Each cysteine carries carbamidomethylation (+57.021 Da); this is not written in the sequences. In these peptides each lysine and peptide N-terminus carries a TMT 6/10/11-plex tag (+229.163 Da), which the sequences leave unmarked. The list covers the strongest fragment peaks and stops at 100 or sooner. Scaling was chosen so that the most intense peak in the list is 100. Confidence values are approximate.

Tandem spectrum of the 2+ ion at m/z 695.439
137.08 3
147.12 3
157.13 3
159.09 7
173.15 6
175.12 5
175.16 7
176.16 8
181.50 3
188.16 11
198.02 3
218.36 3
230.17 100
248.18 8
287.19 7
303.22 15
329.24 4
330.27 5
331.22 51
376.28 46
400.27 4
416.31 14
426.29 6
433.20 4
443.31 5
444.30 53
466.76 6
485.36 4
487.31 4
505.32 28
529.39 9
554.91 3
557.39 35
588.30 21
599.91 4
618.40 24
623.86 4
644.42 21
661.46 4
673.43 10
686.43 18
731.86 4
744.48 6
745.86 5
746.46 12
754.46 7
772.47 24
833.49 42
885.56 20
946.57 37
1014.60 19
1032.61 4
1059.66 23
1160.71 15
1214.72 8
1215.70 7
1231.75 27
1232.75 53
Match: TILSQIEK
Match probability: 99%
Modifications: only the fixed ones
Monoisotopic mass: 1388.8645 Da
Intensity explained: 69%
Bond coverage: 7 of 7
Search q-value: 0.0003
Peak annotations:
cleaved tag: 230.17
b2: 444.30
b1: 331.22
y1: 376.28
y5: 833.49
y6: 946.57
b3: 557.39
y2: 505.32
b5: 772.47
y3: 618.40
y7: 1059.66
b4: 644.42
b6: 885.56
b7: 1014.60
parent-H2O++: 686.43
a1: 303.22
a2: 416.31
y4: 746.46
a3: 529.39
b5-H2O: 754.46
b2-H2O: 426.29
a5: 744.48
y2-H2O: 487.31

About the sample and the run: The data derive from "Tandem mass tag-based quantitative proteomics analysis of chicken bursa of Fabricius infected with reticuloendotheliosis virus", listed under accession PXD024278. Species: Gallus gallus. Bursa ground in liquid nitrogen, TCA/acetone precipitation, SDS lysis, trypsin digestion, TMT labelling and pooling, high-pH reversed-phase fractionation into 6 fractions; nanoLC (EASY-nLC 1000) Q Exactive Plus DDA. Sample details: strain: specific-pathogen-free chicken; material: bursa of Fabricius; fraction: 8. The proteins were cleaved with trypsin. Acquisition: HCD on Q Exactive Plus.